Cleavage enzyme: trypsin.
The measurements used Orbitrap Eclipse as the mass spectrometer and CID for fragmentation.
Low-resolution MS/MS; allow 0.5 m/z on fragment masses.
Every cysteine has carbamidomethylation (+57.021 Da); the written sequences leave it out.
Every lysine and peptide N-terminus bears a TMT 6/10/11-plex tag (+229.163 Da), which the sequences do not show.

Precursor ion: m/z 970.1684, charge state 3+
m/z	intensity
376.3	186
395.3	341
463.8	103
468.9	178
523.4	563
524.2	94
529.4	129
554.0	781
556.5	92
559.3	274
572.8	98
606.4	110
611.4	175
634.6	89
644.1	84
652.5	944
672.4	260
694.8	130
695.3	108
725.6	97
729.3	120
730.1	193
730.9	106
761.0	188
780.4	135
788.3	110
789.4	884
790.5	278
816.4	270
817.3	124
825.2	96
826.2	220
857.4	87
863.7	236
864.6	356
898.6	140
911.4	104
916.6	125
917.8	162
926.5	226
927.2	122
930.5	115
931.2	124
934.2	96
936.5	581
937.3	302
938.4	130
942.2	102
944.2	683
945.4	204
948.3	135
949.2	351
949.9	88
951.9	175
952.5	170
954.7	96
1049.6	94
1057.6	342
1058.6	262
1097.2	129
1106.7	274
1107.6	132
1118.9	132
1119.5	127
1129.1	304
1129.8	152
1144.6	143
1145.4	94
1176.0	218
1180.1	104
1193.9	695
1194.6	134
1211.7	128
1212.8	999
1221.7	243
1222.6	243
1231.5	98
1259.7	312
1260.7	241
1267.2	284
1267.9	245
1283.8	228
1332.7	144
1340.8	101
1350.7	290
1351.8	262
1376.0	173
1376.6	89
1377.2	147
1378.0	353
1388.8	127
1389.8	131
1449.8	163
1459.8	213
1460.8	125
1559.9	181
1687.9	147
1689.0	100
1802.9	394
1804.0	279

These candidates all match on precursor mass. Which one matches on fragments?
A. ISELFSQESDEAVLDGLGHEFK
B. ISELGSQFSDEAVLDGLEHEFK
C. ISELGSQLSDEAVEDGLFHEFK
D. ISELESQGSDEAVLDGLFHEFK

Choice C (ISELGSQLSDEAVEDGLFHEFK).

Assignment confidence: very high, 99%
Fragment matches:
376.3 y1
395.3 y4 2+
468.9 y5 2+
523.4 y2
524.2 y2 isotope
554.0 y7 2+
559.3 b3
611.4 y8 2+
652.5 y3
672.4 b4
725.6 y10 2+
761.0 y11 2+
780.4 b13 2+
789.4 y4
790.5 y4 isotope
816.4 b6 or y12-H2O 2+
916.6 a7
926.5 y14 2+ or b7-H2O
930.5 b16 2+
936.5 y5
937.3 y5 isotope
1049.6 y6
1057.6 b8
1058.6 b8 isotope
1106.7 y7
1107.6 y7 isotope
1129.1 b19 2+
1144.6 b9
1145.4 b9 isotope
1193.9 b20 2+
1221.7 y8
1259.7 b10
1260.7 b10 isotope
1267.2 b21 2+
1283.8 y21 2+
1350.7 y9
1351.8 y9 isotope
1388.8 b11
1389.8 b11 isotope
1449.8 y10
1459.8 b12
1460.8 b12 isotope
1687.9 b14
1689.0 b14 isotope
1802.9 b15
1804.0 b15 isotope